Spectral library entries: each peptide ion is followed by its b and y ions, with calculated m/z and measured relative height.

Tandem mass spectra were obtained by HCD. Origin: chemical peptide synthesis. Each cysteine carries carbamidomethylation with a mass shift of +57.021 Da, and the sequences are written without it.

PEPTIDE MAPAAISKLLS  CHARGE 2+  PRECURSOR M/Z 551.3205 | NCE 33
106.050 7 y1
203.085 12 b2
219.134 10 y2
300.138 3 b3
332.218 10 y3
371.175 3 b4
442.212 2 b5
450.282 100 y9^2+
460.313 5 y4
555.296 2 b6
642.328 1 b7
660.429 6 y6
731.466 21 y7
770.423 2 b8
802.503 13 y8
883.507 7 b9
899.556 8 y9
970.593 1 y10

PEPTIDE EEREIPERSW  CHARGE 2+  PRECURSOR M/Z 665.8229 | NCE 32
205.097 7 y1
259.092 3 b2
292.129 9 y2
337.666 2 y5^2+
415.194 8 b3
448.230 12 y3
520.262 24 b8^2+
536.780 25 y8^2+
544.236 10 b4
563.778 22 b9^2+
577.273 2 y4
601.302 67 y9^2+
657.320 100 b5
674.326 55 y5
787.410 16 y6
883.416 16 b7
916.452 16 y7

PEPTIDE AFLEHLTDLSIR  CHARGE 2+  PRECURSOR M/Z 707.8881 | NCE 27
175.119 18 y1
219.113 62 b2
288.203 5 y2
332.197 33 b3
375.235 14 y3
461.239 12 b4
477.772 100 y8^2+
488.319 62 y4
520.774 1 b9^2+
542.293 37 y9^2+
598.298 40 b5
598.835 75 y10^2+
603.346 18 y5
672.370 23 y11^2+
704.394 83 y6
711.382 33 b6
812.430 5 b7
817.478 62 y7
927.457 18 b8
954.537 51 y8
1040.541 4 b9
1083.579 26 y9
1127.573 2 b10
1196.663 10 y10
1240.657 1 b11

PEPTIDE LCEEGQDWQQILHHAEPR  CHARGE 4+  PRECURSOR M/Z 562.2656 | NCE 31
175.119 13 y1
272.172 100 y2
274.122 55 b2
305.159 13 y5^2+
373.688 28 y6^2+
401.214 10 y3
403.165 18 b3
430.230 16 y7^2+
472.249 37 y11^3+
472.251 37 y4
486.772 25 y8^2+
532.207 19 b4
550.802 41 y9^2+
553.278 5 y13^3+
572.285 5 y14^3+
589.229 7 b5
609.310 57 y5
614.831 39 y10^2+
658.314 2 y16^3+
707.871 31 y11^2+
711.657 4 y17^3+
717.287 8 b6
746.369 35 y6
765.384 37 y12^2+
829.413 6 y13^2+
832.314 27 b7
857.924 13 y14^2+
859.453 29 y7
922.445 10 y15^2+
972.537 10 y8
1100.596 6 y9

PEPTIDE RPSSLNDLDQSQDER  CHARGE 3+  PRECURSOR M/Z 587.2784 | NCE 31
175.119 9 y1
254.161 7 b2
271.158 1 b5^2+
304.162 25 y2
317.643 3 y5^2+
328.180 3 b6^2+
341.193 4 b3
381.672 2 y6^2+
385.693 35 b7^2+
419.188 10 y3
428.225 11 b4
442.235 6 b8^2+
499.749 7 b9^2+
541.309 22 b5
547.247 17 y4
563.778 3 b10^2+
607.294 1 b11^2+
634.279 48 y5
655.352 16 b6
762.338 31 y6
770.379 100 b7
877.365 55 y7
883.463 17 b8
990.449 4 y8
998.490 20 b9
1105.476 2 y9
1126.549 2 b10

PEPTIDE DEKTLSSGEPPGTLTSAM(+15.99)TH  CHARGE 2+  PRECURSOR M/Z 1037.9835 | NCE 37
156.077 100 y1
245.077 16 b2
257.124 51 y2
373.172 24 b3
404.160 22 y3
474.219 73 b4
475.197 14 y4
562.229 21 y5
564.771 11 y11^2+
587.304 24 b5
663.277 22 y6
674.336 7 b6
776.361 8 y7
877.408 7 y8
934.430 12 y9
947.432 15 b9
1031.483 18 y10
1128.535 58 y11

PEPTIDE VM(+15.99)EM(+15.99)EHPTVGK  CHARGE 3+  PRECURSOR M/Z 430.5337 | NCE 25
147.113 7 y1
204.134 10 y2
247.111 11 b2
251.155 15 y5^2+
303.203 4 y3
319.685 3 y6^2+
395.149 10 b6^2+
404.250 4 y4
457.724 10 y8^2+
494.199 2 b8^2+
501.303 31 y5
522.245 69 y9^2+
572.244 4 b10^2+
595.763 100 y10^2+
638.362 4 y6
767.405 3 y7
789.291 3 b6
914.440 2 y8
987.391 3 b8

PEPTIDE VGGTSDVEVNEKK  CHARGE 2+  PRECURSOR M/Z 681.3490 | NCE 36
147.113 25 y1
157.097 54 b2
214.119 45 b3
275.208 60 y2
315.166 14 b4
404.250 21 y3
423.240 10 y7^2+
480.753 3 y8^2+
517.225 19 b6
518.293 78 y4
524.269 16 y9^2+
574.793 16 y10^2+
603.304 15 y11^2+
616.294 2 b7
617.362 67 y5
631.815 25 y12^2+
745.336 9 b8
746.404 100 y6
845.473 84 y7
960.500 78 y8
1047.532 96 y9
1148.579 12 y10
1205.601 17 y11
1262.622 47 y12

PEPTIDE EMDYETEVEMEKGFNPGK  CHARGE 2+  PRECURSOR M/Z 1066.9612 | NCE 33
147.113 7 y1
204.134 9 y2
301.187 100 y3
376.117 35 b3
415.230 23 y4
619.320 34 y6
747.415 37 y7
876.457 28 y8
879.406 11 y15^2+
898.313 7 b7
997.382 7 b8
1007.498 27 y9
1136.541 60 y10
1235.609 43 y11
1364.651 23 y12
1465.699 34 y13

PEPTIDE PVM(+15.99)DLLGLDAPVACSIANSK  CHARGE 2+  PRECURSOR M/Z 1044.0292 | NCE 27
147.113 3 y1
197.128 10 b2
234.145 11 y2
344.164 42 b3
348.188 16 y3
419.225 31 y4
459.191 60 b4
532.309 8 y5
572.275 81 b5
619.341 17 y6
685.359 53 b6
742.380 26 b7
779.372 18 y7
850.409 29 y8
855.464 22 b8
945.969 3 y18^2+
949.477 3 y9
970.491 22 b9
1041.529 23 b10
1046.530 74 y10
1117.567 46 y11
1232.594 60 y12
1237.650 4 b12
1308.687 4 b13
1345.678 20 y13
1402.699 100 y14
1515.784 34 y15
1628.868 6 y16
1743.895 6 y17

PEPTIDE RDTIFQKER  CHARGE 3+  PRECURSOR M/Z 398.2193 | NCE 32
175.119 43 y1
216.632 2 y3^2+
272.135 24 b2
304.162 29 y2
354.195 6 y5^2+
373.183 100 b3
432.257 62 y3
486.267 90 b4
560.315 59 y4
633.336 27 b5
707.383 38 y5
761.394 4 b6
820.468 1 y6

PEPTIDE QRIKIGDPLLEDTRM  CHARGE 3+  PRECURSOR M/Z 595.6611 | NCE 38
150.058 9 y1
285.167 9 b2
398.251 6 b3
406.243 19 b7^2+
407.207 100 y3
454.769 17 b8^2+
487.752 7 y8^2+
511.311 12 b9^2+
522.234 20 y4
526.346 17 b4
639.430 8 b5
651.277 43 y5
696.452 11 b6
764.361 75 y6
811.478 53 b7
877.445 21 y7
974.498 32 y8